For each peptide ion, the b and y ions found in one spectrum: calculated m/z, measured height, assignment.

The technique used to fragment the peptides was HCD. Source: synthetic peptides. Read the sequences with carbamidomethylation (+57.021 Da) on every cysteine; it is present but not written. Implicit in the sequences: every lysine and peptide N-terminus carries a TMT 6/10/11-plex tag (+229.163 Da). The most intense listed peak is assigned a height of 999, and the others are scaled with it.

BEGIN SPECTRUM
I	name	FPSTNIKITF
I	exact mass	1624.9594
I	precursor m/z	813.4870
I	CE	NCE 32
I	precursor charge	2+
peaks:
[377.239, 819] b1
[474.291, 20] b2
[561.323, 30] b3
[623.882, 440] b7²⁺
[625.371, 100] y9²⁺
[662.371, 30] b4
[680.424, 450] b8²⁺
[730.948, 350] b9²⁺
[737.476, 160] y4
[776.414, 80] b5
[850.560, 50] y5
[889.498, 60] b6
[964.603, 60] y6
[1065.651, 50] y7
[1152.683, 60] y8
[1249.735, 999] y9
END SPECTRUM

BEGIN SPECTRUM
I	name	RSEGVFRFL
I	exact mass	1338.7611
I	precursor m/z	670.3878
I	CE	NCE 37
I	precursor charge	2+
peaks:
[132.102, 150] y1
[279.170, 250] y2
[386.271, 420] b1
[435.271, 80] y3
[453.256, 160] b6²⁺
[531.306, 999] b7²⁺
[602.346, 280] b3
[604.841, 350] b8²⁺
[738.430, 400] y6
[758.436, 110] b5
[867.472, 110] y7
[905.504, 160] b6
[954.504, 519] y8
END SPECTRUM

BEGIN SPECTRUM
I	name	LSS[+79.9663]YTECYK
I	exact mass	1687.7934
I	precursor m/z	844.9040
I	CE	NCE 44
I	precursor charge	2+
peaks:
[343.254, 999] b1
[376.276, 689] y1
[430.286, 380] b2
[539.339, 310] y2
[699.370, 300] y3
[828.412, 110] y4
[929.460, 110] y5
END SPECTRUM

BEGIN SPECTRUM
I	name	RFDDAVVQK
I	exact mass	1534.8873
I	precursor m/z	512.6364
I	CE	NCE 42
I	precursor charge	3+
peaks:
[193.639, 50] b1²⁺
[324.687, 420] b3²⁺
[376.276, 360] y1
[382.200, 999] b4²⁺
[386.271, 40] b1
[417.719, 250] b5²⁺
[467.253, 140] b6²⁺
[504.334, 350] y2
[516.787, 30] b7²⁺
[580.817, 10] b8²⁺
[603.403, 210] y3
[648.367, 30] b3
[702.471, 20] y4
[763.394, 170] b4
[773.508, 40] y5
[834.431, 100] b5
[933.499, 50] b6
[1032.568, 10] b7
END SPECTRUM

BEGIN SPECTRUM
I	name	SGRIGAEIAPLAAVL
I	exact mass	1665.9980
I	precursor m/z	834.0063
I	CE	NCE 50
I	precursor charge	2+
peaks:
[132.102, 30] y1
[231.170, 40] y2
[317.202, 60] b1
[374.224, 40] b2
[450.759, 999] b7²⁺
[507.301, 200] b8²⁺
[530.325, 70] b3
[542.819, 220] b9²⁺
[583.381, 10] y6
[591.346, 130] b10²⁺
[647.888, 30] b11²⁺
[683.406, 200] b12²⁺
[700.430, 10] b5
[771.467, 50] b6
[900.510, 280] b7
[1013.594, 60] b8
[1084.631, 60] b9
END SPECTRUM

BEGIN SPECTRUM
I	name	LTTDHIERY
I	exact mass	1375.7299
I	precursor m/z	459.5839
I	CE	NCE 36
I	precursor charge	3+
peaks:
[182.081, 30] y1
[338.182, 130] y2
[343.254, 210] b1
[359.188, 140] y5²⁺
[399.221, 290] b5²⁺
[416.701, 10] y6²⁺
[444.302, 190] b2
[455.763, 10] b6²⁺
[467.225, 400] y3
[517.749, 20] y8²⁺
[520.285, 20] b7²⁺
[545.350, 110] b3
[580.309, 669] y4
[598.335, 20] b8²⁺
[660.377, 999] b4
[717.368, 160] y5
[797.435, 40] b5
[832.395, 50] y6
[933.442, 20] y7
[1034.490, 30] y8
END SPECTRUM

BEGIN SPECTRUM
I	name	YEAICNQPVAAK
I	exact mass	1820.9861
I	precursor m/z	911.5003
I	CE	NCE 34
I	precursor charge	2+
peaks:
[376.276, 619] y1
[393.234, 230] b1
[447.313, 390] y2
[518.350, 509] y3
[522.276, 490] b2
[593.313, 679] b3
[617.418, 60] y4
[706.397, 480] b4
[714.471, 999] y5
[842.530, 90] y6
[866.428, 200] b5
[956.573, 110] y7
[980.471, 210] b6
[1108.529, 360] b7
[1116.603, 210] y8
[1229.687, 50] y9
[1300.724, 60] y10
[1304.651, 60] b9
[1375.688, 30] b10
[1429.767, 30] y11
END SPECTRUM

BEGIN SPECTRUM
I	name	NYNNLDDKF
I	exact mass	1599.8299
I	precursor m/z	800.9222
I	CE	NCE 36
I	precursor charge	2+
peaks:
[344.213, 529] b1
[507.276, 190] b2
[523.344, 999] y2
[621.319, 220] b3
[638.371, 539] y3
[718.383, 230] b8²⁺
[735.362, 360] b4
[753.398, 250] y4
[848.446, 170] b5
[866.482, 200] y5
[963.473, 579] b6
[980.525, 120] y6
[1078.500, 749] b7
[1094.568, 170] y7
[1257.631, 200] y8
END SPECTRUM

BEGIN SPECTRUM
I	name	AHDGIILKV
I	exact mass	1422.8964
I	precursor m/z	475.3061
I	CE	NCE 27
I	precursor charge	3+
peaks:
[118.086, 20] y1
[219.637, 30] b2²⁺
[277.150, 110] b3²⁺
[294.718, 20] y3²⁺
[301.207, 30] b1
[305.661, 619] b4²⁺
[351.260, 50] y4²⁺
[362.203, 999] b5²⁺
[418.745, 579] b6²⁺
[438.266, 60] b2
[475.287, 200] b7²⁺
[475.344, 849] y2
[553.293, 40] b3
[588.428, 769] y3
[610.315, 220] b4
[701.512, 330] y4
[723.399, 370] b5
[814.596, 10] y5
[836.483, 60] b6
[871.618, 10] y6
END SPECTRUM

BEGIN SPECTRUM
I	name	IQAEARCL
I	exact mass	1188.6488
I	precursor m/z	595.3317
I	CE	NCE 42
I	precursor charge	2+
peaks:
[132.102, 130] y1
[292.133, 430] y2
[343.254, 559] b1
[448.234, 40] y3
[449.769, 270] b6²⁺
[471.313, 679] b2
[519.271, 759] y4
[542.350, 649] b3
[648.313, 60] y5
[671.393, 999] b4
[719.350, 220] y6
[742.430, 350] b5
[847.409, 370] y7
END SPECTRUM